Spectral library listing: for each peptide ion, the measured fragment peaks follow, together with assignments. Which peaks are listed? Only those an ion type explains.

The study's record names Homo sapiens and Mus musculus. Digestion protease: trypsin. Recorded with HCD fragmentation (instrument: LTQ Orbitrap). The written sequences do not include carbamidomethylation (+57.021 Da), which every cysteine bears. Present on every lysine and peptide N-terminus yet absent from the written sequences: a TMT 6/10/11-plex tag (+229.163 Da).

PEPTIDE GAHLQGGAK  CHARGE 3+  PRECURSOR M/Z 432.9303
110.071 = 36 (immonium H)
158.092 = 1 (int QG-CO)
186.087 = 1 (int QG)
223.155 = 1 (int HL-CO)
230.170 = 29 (whole tag)
242.150 = 2 (int LQ)
248.147 = 29 (b3++)
251.150 = 1 (int HL)
259.197 = 2 (a1)
287.192 = 15 (b1)
304.689 = 2 (b4++)
330.234 = 37 (a2)
358.229 = 100 (b2)
368.719 = 2 (b5++)
376.276 = 30 (y1)
447.313 = 9 (y2)
467.293 = 51 (a3)
495.288 = 95 (b3)
504.334 = 14 (y3)
561.356 = 48 (y4)
580.377 = 5 (a4)
608.372 = 7 (b4)
672.388 = 20 (y5-NH3)
689.414 = 8 (y5)
802.498 = 2 (y6)
P(correct): 0.99

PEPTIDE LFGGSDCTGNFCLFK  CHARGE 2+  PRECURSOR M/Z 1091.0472
120.081 = 7 (immonium F)
133.043 = 3 (immonium C(cam))
230.170 = 100 (whole tag)
308.106 = 3 (int FC)
315.260 = 25 (a1)
319.140 = 2 (int GNF)
343.255 = 38 (b1)
376.276 = 32 (y1)
421.190 = 2 (int FCL)
462.328 = 7 (a2)
490.323 = 19 (b2)
523.345 = 25 (y2)
547.345 = 11 (b3)
576.371 = 3 (a4)
604.367 = 10 (b4)
636.429 = 12 (y3)
663.403 = 5 (a5)
691.398 = 7 (b5)
796.459 = 13 (y4)
806.424 = 35 (b6)
938.460 = 9 (a7)
943.526 = 10 (y5)
966.456 = 10 (b7)
1039.508 = 6 (a8)
1057.572 = 4 (y6)
1067.501 = 6 (b8)
1114.591 = 8 (y7)
1124.522 = 7 (b9)
1210.571 = 5 (a10)
1215.638 = 3 (y8)
1238.564 = 18 (b10)
1357.639 = 7 (a11)
1375.667 = 6 (y9)
1385.633 = 5 (b11)
1517.668 = 6 (a12)
1545.662 = 5 (b12)
1658.748 = 2 (b13)
1691.768 = 3 (y13)
1838.839 = 3 (y14)
P(correct): 0.99

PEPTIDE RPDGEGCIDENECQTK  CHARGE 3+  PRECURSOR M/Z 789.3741
133.043 = 41 (immonium C(cam))
213.086 = 9 (int PD)
217.081 = 11 (int DE-CO)
218.059 = 13 (int GC)
226.082 = 17 (int EN-H2O)
230.170 = 100 (whole tag)
244.092 = 15 (int EN)
245.076 = 13 (int DE)
289.096 = 9 (int CQ)
299.679 = 89 (b3++)
376.276 = 87 (y1)
386.272 = 35 (b1)
392.711 = 20 (b5++)
399.150 = 8 (int PDGE)
421.222 = 16 (b6++)
477.324 = 98 (y2)
501.237 = 46 (b7++)
557.780 = 9 (b8++)
581.325 = 41 (b3-NH3)
588.356 = 41 (y3-NH3)
598.351 = 78 (b3)
605.382 = 36 (y3)
615.292 = 88 (b9++)
638.346 = 18 (b4-NH3)
679.814 = 11 (b10++)
680.315 = 15 (b10++ isotope)
756.420 = 12 (a5)
765.413 = 39 (y4)
767.390 = 23 (b5-NH3)
784.415 = 16 (b5)
824.410 = 24 (b6-NH3)
841.437 = 14 (b6)
876.444 = 10 (y5-H2O)
894.451 = 15 (y5)
973.472 = 36 (a7)
984.442 = 18 (b7-NH3)
1001.468 = 17 (b7)
1212.552 = 9 (b9-NH3)
1229.576 = 35 (b9)
P(correct): 0.99

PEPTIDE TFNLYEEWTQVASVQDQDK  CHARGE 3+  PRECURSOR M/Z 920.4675
120.081 = 12 (immonium F)
136.075 = 35 (immonium Y)
159.091 = 82 (immonium W)
200.139 = 6 (int NL-CO)
228.134 = 8 (int NL)
230.113 = 18 (int TQ)
230.170 = 100 (whole tag)
244.092 = 7 (int QD)
259.092 = 10 (int EE)
270.123 = 5 (int WT-H2O)
288.134 = 6 (int WT)
293.113 = 8 (int YE)
331.217 = 10 (b1)
376.275 = 87 (y1)
478.285 = 13 (b2)
491.302 = 18 (y2)
564.333 = 5 (a3)
592.328 = 47 (b3)
602.335 = 10 (y3-NH3)
619.360 = 33 (y3)
677.416 = 23 (a4)
705.412 = 79 (b4)
734.387 = 27 (y4)
840.479 = 11 (a5)
844.433 = 6 (y5-H2O)
845.419 = 13 (y5-NH3)
862.444 = 26 (y5)
868.475 = 48 (b5)
961.513 = 11 (y6)
969.522 = 9 (a6)
997.516 = 60 (b6)
1048.545 = 21 (y7)
1098.565 = 11 (a7)
1119.581 = 22 (y8)
1126.558 = 86 (b7)
1218.647 = 7 (y9)
1312.635 = 10 (b8)
1395.673 = 5 (b9-H2O)
1396.675 = 7 (b9-H2O isotope)
P(correct): 0.99